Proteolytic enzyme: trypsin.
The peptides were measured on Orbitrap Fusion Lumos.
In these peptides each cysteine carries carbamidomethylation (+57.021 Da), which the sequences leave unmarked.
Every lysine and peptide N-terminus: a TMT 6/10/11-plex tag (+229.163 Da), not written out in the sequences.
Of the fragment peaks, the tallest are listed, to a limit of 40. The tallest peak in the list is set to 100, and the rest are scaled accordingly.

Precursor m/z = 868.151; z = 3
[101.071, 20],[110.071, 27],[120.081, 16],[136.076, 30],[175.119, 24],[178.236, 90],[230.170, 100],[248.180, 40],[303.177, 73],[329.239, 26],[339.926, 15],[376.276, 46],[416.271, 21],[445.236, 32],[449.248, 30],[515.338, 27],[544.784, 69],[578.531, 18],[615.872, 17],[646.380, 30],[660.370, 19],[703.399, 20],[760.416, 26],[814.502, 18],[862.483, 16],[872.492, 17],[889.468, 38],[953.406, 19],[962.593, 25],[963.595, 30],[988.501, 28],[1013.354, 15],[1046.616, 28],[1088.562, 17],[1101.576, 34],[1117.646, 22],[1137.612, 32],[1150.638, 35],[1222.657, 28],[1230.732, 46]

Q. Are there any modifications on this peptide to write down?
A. No, none.

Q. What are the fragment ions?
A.
ion	m/z
imm(Q)	101.071
y1	175.119
tag ion	230.170
y2	303.177
b1	329.239
b2	416.271
b3	515.338
y9^2+	615.872
b4	646.380
b5	703.399
b6	760.416
precursor-NH3^3+	862.483
b7	889.468
y7	1046.616
b9	1088.562
y8	1117.646
y20^2+	1137.612
b19^2+	1150.638
y9	1230.732

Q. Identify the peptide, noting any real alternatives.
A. VSVMGGEQAANVLATVAKDQR
Conf.: 0.99
Lower-ranked matches: n/a

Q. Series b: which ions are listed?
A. b1, b2, b3, b4, b5, b6, b7, b9 and b19.